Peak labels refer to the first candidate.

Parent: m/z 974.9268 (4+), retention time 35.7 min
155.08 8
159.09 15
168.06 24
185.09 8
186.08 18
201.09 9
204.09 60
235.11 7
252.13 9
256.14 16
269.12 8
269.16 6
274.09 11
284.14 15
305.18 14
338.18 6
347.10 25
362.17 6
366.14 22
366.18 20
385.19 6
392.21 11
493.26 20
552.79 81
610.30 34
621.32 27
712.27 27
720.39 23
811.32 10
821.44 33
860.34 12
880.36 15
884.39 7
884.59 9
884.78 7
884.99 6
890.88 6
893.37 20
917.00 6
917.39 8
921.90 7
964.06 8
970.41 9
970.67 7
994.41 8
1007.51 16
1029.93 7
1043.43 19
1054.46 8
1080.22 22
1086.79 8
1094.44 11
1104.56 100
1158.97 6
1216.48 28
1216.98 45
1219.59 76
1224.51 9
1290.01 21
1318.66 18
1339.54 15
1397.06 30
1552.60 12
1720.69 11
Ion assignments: 305.18 -> y3 | 392.21 -> y4 | 493.26 -> y5 | 621.32 -> y6 | 720.39 -> y7 | 821.44 -> y8 | 1007.51 -> y9 | 1104.56 -> y10 | 552.79 -> y10++ | 1219.59 -> y11 | 610.30 -> y11++ | 1318.66 -> y12 | 347.10 -> b3 | 712.27 -> b7 | 880.36 -> b9 | 994.41 -> b20++ | 1029.93 -> b21++ | 1094.44 -> b22++ | 1158.97 -> b23++ | 1216.48 -> b24++ | 1290.01 -> b25++ | 1339.54 -> b26++ | 1397.06 -> b27++ | 970.41 -> p-H2O++++ | 970.67 -> p-NH3++++ | 155.08 -> internal PG | 201.09 -> internal EA | 252.13 -> internal PPG | 256.14 -> internal PW-CO | 269.12 -> internal PGN | 284.14 -> internal PW | 362.17 -> internal DFV | 366.18 -> internal PPGN | 385.19 -> internal PWT | 159.09 -> imm. W | 1216.98 -> b24++ M+1
Shortlist: {"ADC(cam)PPGNPAPTSN(deam)HGPDATEAEEDFVDPWTVQTSSAK": "favoured"}

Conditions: Cleaved with trypsin. Fragmented by HCD.